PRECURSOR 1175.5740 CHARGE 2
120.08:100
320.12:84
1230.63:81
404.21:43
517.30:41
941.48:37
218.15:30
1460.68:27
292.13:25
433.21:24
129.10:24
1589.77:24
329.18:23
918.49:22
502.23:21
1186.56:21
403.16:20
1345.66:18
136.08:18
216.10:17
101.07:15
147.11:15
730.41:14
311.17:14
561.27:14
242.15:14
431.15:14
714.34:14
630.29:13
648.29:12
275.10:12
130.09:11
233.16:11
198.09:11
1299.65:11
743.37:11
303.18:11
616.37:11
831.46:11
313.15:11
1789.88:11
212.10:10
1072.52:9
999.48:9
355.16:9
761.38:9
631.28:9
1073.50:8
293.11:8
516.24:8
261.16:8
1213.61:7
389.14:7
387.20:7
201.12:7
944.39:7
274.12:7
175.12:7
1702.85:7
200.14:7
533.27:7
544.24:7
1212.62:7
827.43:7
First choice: N[Deamidated]GFIQSLKDDPSQSTNVLGEAK at M+1
Certainty: likely, 75%
Competing matches: something unlisted (long shot, 25%)
Measured neutral mass: 2349.133 Da (M+1 peak)
Fragment assignments:
120.08,immonium F
320.12,b3
1230.63,y12
404.21,y4
517.30,y5
218.15,y2
1460.68,y14
292.13,a3
433.21,b4
129.10,y1-H2O
329.18,y3-H2O
918.49,y9
1345.66,y13
216.10,int. QS
101.07,immonium Q
147.11,y1
730.41,y7
561.27,b5
242.15,int. IQ
630.29,b6-H2O
648.29,b6
130.09,y1-NH3
233.16,int. FI-CO
198.09,int. QS-H2O
743.37,b7-H2O
831.46,y8
313.15,int. PSQ
761.38,b7
261.16,int. FI
1213.61,y12-NH3
201.12,y2-NH3
200.14,y2-H2O
533.27,a5
544.24,b5-NH3
1212.62,y12-H2O

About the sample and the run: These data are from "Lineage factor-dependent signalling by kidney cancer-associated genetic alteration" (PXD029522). Origin (species): Homo sapiens. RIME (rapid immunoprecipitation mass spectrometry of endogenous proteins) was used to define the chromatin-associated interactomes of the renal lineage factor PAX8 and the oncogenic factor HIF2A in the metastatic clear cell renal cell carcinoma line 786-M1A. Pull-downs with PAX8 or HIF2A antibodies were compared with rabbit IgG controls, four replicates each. Sample conditions: material: cells; health: clear cell renal cell carcinoma; treatment: rabbit IgG control pull-down. Digestion protease: trypsin. Instrument: Q Exactive, HCD.